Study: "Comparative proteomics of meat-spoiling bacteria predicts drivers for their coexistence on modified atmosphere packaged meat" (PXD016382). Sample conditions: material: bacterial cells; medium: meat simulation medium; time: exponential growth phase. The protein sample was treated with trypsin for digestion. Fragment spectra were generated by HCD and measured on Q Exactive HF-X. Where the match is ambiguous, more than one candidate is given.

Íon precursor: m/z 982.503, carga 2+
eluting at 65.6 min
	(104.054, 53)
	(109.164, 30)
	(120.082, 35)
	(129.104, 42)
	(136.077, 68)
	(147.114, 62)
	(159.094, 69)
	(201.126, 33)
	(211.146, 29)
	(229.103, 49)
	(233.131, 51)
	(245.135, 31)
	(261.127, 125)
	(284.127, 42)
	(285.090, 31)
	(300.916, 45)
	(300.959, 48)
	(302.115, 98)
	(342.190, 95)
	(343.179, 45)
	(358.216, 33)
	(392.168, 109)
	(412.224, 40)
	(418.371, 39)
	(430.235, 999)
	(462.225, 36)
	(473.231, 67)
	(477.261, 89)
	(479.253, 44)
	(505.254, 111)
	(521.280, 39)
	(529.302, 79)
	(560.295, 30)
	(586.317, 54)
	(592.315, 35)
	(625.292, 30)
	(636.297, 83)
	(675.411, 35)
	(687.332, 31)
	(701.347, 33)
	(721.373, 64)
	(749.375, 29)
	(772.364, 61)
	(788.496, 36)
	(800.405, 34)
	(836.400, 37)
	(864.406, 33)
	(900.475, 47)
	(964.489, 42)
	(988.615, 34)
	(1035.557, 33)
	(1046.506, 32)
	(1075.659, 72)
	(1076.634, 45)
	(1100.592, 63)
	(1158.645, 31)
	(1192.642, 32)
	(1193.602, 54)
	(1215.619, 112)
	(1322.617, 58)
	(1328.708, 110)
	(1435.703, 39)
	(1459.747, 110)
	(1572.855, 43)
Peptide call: YPMLMLDTVEELVPGEK, high
PTMs: none; Elemental formula: C88H142N18O28S2; Bond coverage: 11 of 16; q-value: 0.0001; Protein match: 3-hydroxyacyl-[acyl-carrier-protein] dehydratase FabZ (fabZ, A0A9Q3SUU2); Protein's organism: Leuconostoc gasicomitatum; Measured neutral mass: 1962.991 Da
Marked peaks: imm. M at 104.05, y1-18 at 129.10, imm. Y at 136.08, y1 at 147.11, internal TV at 201.13, internal PM at 229.10, a2 at 233.13, internal ML at 245.14, b2 at 261.13, internal PGE at 284.13, internal PML at 342.19, b3 at 392.17, y4-18 at 412.22, y4 at 430.24, internal PMLM at 473.23, a4 at 477.26, b4 at 505.25, y5 at 529.30, internal PMLML at 586.32, b5 at 636.30, internal PMLMLD at 701.35, y13-18^2 at 721.37, b6 at 749.38, b7 at 864.41, y8 at 900.48, b9-18 at 1046.51, y10 at 1100.59, y11 at 1215.62, b11 at 1322.62, y12 at 1328.71, b12 at 1435.70, y13 at 1459.75, y14 at 1572.86